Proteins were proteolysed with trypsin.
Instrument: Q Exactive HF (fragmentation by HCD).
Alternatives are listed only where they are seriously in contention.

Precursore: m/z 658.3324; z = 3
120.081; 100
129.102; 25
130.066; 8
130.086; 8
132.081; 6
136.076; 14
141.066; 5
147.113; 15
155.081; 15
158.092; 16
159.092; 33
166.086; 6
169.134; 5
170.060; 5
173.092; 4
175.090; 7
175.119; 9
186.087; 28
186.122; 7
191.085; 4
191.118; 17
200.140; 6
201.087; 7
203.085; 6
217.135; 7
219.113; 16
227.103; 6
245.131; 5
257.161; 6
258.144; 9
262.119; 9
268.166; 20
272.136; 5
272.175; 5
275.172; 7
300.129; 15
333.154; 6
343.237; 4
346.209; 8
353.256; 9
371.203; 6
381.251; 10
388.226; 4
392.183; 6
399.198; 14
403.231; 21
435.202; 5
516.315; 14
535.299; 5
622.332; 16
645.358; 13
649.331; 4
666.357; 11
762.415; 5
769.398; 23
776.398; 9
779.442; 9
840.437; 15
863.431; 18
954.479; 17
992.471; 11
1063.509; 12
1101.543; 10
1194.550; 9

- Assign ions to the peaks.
    186.087 b_2
  129.102 y_1-H2O
  403.231 y_4
  268.166 internal-PGL
  863.431 y_8
  158.092 a_2
  147.113 y_1
  300.129 b_3
  516.315 y_5
  399.198 b_4
  645.358 y_6
  1063.509 y_10
  992.471 y_9
  666.357 b_7
  381.251 internal-PGLI
  776.398 y_7
  1194.550 y_11
  779.442 b_8
  258.144 y_2-NH3
  130.086 y_1-NH3
  346.209 y_3
  275.172 y_2
  371.203 a_4
  257.161 y_2-H2O
  272.136 a_3
  762.415 b_8-NH3
  649.331 b_7-NH3

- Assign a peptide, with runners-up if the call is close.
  {"NANVPGLIMAESMELGAQK": 0.99}

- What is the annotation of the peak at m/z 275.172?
  The peak at m/z 275.172 is y_2: the last 2 residues (QK), charge 1+.

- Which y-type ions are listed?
  y1, y2, y3, y4, y5, y6, y7, y8, y9, y10 and y11.

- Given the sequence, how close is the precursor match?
  Calculation gives m/z 658.3325, hence an error of -0.2 ppm.

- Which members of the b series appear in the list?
  b2, b3, b4, b7 and b8.